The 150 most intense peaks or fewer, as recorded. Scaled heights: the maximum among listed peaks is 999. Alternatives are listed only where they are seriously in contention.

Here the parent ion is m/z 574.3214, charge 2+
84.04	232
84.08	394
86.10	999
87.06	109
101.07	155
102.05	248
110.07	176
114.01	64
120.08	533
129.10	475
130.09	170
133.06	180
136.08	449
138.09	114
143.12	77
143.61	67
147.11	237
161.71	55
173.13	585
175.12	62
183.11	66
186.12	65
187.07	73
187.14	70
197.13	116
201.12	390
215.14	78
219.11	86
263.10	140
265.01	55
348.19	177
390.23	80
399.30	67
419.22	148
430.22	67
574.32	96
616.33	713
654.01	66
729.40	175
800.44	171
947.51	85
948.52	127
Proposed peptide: SLFAIPEKDK
How sure: very strong, 99%
Monoisotopic mass: 1146.6285 Da
Precursor mass error: -0.2 ppm
Matched intensity: 70%
Bonds covered: 6 of 9
Protein's organism: Flavobacterium johnsoniae
Measured neutral mass: 1146.628 Da
Order not fixed by the main ion series: S1-L2, P6-E7, K8-D9
Interpreted peaks: 84.04 (immonium E-H2O), 84.08 (immonium K-NH3), 86.10 (immonium L/I), 102.05 (immonium E), 120.08 (immonium F), 129.10 (y1-H2O), 130.09 (y1-NH3), 147.11 (y1), 173.13 (a2), 183.11 (b2-H2O), 201.12 (b2), 219.11 (int FA), 348.19 (b3), 390.23 (y3), 419.22 (b4), 616.33 (y5), 729.40 (y6), 800.44 (y7), 947.51 (y8)

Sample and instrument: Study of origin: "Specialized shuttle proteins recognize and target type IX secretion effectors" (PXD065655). The biological source of the sample is Flavobacterium johnsoniae. Recorded for this sample: strain: CJ1827 (streptomycin-resistant derivative of ATCC 17061); material: cell lysate; medium: Casitone Yeast Extract (CYE); extract: anti-GFP co-immunoprecipitation after DSSO cross-linking. Digestion protease: trypsin. Analysis was carried out on Q Exactive Plus. Peaks come from MaxQuant's processed lists, in which most multiply charged fragments are given as 1+.